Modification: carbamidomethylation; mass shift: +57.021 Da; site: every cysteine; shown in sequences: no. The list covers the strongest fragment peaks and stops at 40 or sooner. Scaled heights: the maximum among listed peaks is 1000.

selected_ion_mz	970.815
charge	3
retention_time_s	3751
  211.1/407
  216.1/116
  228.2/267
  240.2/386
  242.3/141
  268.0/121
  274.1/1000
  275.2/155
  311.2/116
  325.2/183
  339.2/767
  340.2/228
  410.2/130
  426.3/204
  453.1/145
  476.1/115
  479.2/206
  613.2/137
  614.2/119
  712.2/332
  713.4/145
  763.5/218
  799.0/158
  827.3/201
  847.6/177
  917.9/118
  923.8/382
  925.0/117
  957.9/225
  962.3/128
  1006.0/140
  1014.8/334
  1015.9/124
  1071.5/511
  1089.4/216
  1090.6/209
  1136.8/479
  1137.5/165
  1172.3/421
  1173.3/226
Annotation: y2 = 274.1, y19(2+) = 1071.5, y20(2+) = 1136.8, y21(2+) = 1172.3, b3 = 240.2, y25(3+) = 923.8, y18(2+) = 1014.8, y6 = 712.2, y17(2+) = 957.9, y13(2+) = 763.5, y9 = 1089.4, y7 = 827.3, a4 = 325.2, y14(2+) = 799.0, y6+i = 713.4, y5 = 613.2, y4 = 476.1
Likeliest peptide: AAPLQSAMLNGFIAHALDFDDVHSDVR (0.99)
Intensity explained: 55%
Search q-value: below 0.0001
Protein: Uncharacterized protein YxeQ (yxeQ, P54956)
Position in protein: 74-100
Organism: Bacillus subtilis
Residues the ladder does not order: L4-S6, G11-I13, H15-D18, F19-D20, S24-D25, V26-R27

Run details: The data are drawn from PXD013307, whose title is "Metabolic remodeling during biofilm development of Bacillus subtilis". organism=Bacillus subtilis subsp. subtilis NCIB 3610 = ATCC 6051 = DSM 10. The protein sample was treated with trypsin for digestion. Fragmentation was done with HCD. Fragment masses are of low resolution, good to about 0.5 m/z.